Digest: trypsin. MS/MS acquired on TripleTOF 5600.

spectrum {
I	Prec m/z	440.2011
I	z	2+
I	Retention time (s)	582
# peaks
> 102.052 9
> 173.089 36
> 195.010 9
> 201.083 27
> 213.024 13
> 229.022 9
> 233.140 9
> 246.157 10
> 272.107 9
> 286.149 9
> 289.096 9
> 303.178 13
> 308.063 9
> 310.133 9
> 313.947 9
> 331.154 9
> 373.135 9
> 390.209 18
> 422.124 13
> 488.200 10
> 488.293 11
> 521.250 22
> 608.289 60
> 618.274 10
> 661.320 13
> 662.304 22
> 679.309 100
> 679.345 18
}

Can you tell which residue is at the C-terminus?
Arginine, written R.

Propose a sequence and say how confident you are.
AEASMSQR (99%)

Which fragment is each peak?
608.289 y5, 521.250 y4, 390.209 y3, 303.178 y2, 286.149 y2-NH3, 331.154 y6-H2O 2+

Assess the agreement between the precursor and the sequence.
The calculated m/z equals 440.2031; accordingly, the error equals -4.5 ppm.

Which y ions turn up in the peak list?
y2, y3, y4 and y5.

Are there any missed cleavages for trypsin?
No, none.